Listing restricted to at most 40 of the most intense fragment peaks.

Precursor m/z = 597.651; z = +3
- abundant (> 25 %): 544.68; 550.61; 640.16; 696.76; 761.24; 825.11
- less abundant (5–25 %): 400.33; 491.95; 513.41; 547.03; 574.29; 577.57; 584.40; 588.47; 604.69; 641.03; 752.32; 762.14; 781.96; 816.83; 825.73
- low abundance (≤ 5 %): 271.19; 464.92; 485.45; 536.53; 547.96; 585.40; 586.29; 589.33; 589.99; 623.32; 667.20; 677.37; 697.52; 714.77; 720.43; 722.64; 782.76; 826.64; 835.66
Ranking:
* AAQEIADIINGHINPSK, 90%
Mods: none
Matched intensity: 65%
Cleavages seen: 7 of 16
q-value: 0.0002
Protein's organism: Selaginella moellendorffii
Ion assignments:
- 761.24: y14^2+
- 550.61: y15^3+
- 640.16: y12^2+
- 696.76: y13^2+
- 825.11: y15^2+
- 513.41: b5
- 574.29: y16^3+
- 547.03: y10^2+
- 604.69: y11^2+
- 400.33: b4
- 584.40: b6
- 271.19: b3
- 677.37: y6-18

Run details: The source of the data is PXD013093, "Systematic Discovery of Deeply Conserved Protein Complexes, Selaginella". The sample analysed here came from Selaginella moellendorffii. Proteins were subjected to digestion with trypsin. Instrument for these spectra: Orbitrap Fusion Lumos. Expect fragment mass errors of up to 0.5 m/z.